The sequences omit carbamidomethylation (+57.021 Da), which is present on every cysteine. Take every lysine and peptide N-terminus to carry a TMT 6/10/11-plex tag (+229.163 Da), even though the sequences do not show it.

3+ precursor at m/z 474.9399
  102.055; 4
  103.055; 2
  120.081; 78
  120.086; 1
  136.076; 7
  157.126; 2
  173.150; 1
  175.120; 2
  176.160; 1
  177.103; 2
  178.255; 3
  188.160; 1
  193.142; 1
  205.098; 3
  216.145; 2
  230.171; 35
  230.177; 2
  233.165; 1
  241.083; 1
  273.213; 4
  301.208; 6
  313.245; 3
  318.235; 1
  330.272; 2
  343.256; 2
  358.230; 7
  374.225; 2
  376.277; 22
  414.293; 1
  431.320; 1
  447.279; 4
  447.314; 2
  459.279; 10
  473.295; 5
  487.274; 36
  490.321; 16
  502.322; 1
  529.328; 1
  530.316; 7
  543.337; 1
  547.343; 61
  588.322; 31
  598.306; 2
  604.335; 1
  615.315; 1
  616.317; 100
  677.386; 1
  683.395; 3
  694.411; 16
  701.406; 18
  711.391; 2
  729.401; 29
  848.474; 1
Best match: AGEELFGNK - 99%
Mods: only the fixed ones | Calculated mass: 1421.7920 Da | Explained intensity: 90% | From protein: Transcriptional regulator, TetR family (Dhaf_4242, B8FUH9) | Position in protein: 18-26 | Species: Desulfitobacterium hafniense | Measured neutral mass: 1421.798 Da | Order not fixed by the main ion series: none
Peak annotations: 616.317: b4 | 120.081: Imm-F | 547.343: y3 | 487.274: b3 | 230.171: cleaved tag | 588.322: a4 | 729.401: b5 | 376.277: y1 | 701.406: a5 | 490.321: y2 | 694.411: y4 | 459.279: a3 | 358.230: b2 | 530.316: y3-17 | 301.208: b1 | 473.295: y2-17 | 273.213: a1 | 102.055: Imm-E | 205.098: internal-FG | 177.103: internal-FG-28 | 711.391: b5-18 | 598.306: b4-18 | 529.328: y3-18 | 677.386: y4-17

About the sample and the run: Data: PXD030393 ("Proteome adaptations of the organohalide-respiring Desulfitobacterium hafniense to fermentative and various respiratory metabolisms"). The sample originates from Desulfitobacterium hafniense DCB-2. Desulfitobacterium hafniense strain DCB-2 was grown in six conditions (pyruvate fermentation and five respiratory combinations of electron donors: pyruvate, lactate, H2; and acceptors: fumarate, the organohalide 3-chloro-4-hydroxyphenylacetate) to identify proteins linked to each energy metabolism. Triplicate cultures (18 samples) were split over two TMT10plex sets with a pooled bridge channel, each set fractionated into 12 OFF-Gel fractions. Conditions of this sample: strain: DCB-2; material: cells; extract: OFF-Gel peptide fraction; fraction: 02. The digest was prepared with trypsin. Setup: Orbitrap Fusion Lumos, HCD.